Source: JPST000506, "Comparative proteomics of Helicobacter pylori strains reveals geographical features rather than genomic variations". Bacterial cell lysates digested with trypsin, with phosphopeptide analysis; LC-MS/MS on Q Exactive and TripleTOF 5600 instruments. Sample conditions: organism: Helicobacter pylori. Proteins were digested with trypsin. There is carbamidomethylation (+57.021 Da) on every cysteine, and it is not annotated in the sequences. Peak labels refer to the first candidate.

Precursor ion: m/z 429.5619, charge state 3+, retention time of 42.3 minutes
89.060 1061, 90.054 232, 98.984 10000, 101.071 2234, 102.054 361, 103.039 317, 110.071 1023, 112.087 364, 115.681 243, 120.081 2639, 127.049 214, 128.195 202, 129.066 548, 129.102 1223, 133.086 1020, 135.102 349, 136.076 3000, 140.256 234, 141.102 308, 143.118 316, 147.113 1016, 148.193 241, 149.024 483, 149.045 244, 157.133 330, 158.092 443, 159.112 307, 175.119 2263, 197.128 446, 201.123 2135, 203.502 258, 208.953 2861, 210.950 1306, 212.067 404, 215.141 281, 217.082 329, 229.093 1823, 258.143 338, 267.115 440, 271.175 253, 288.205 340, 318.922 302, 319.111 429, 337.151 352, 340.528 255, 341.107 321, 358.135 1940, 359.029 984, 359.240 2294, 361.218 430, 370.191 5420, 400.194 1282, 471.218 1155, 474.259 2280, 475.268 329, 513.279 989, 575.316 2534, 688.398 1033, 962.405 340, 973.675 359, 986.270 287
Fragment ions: 175.119 is y1 | 288.205 is y2 | 359.240 is y3 | 575.316 is y5 | 688.398 is y6 | 229.093 is b2 | 358.135 is b3 | 471.218 is b4 | 158.092 is y1-NH3 | 271.175 is y2-NH3 | 212.067 is b2-NH3 | 341.107 is b3-NH3 | 101.071 is imm(Q) | 102.054 is imm(E) | 112.087 is imm(R-NH3)
Assignment: NNEIQITDALR - secure, 99%
Modified residues: none; Chemical formula: C53H91N17O20; Precursor mass error: +1.0 ppm; Share of listed intensity explained: 27%; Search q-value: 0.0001; Observed mass: 1285.664 Da; Residues the ladder does not order: T7-D8